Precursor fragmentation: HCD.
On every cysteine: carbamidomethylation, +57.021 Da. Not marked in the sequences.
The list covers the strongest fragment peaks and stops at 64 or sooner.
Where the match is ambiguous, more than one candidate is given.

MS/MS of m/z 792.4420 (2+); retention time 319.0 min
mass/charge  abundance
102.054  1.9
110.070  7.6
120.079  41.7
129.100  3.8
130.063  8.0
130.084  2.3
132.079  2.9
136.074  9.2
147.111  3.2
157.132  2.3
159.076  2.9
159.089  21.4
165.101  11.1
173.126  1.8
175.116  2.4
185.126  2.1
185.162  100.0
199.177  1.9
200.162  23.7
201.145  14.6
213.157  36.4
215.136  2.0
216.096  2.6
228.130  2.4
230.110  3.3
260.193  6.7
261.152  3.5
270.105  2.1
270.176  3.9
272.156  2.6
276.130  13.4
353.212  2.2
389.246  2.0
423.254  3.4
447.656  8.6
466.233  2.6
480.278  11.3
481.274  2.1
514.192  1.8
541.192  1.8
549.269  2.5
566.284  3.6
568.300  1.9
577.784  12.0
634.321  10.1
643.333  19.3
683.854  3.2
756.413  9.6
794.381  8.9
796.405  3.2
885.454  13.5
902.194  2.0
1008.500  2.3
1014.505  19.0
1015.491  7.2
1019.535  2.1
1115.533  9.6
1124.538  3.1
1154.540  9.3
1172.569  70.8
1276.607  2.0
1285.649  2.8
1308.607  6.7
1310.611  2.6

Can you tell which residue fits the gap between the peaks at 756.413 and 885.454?
Delta = 129.041; match: glutamate (E) (residue mass 129.043).

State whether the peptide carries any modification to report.
None to report.

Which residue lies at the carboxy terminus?
K = lysine.

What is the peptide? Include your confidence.
AKVLGTEELYGYLK
Confidence: 90%
Alternative assignments: none close

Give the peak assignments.
102.05 (Imm-E); 129.10 (y1-H2O); 130.08 (y1-NH3); 136.07 (Imm-Y); 147.11 (y1); 260.19 (y2); 270.18 (int VLG); 272.16 (int LGT); 423.25 (y3); 480.28 (y4); 549.27 (y9-H2O++); 577.78 (y10-H2O++); 634.32 (y11-H2O++); 643.33 (y5); 683.85 (y12-H2O++); 756.41 (y6); 885.45 (y7); 1014.51 (y8); 1172.57 (y10); 1285.65 (y11)

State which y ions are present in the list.
y1, y2, y3, y4, y5, y6, y7, y8, y10 and y11.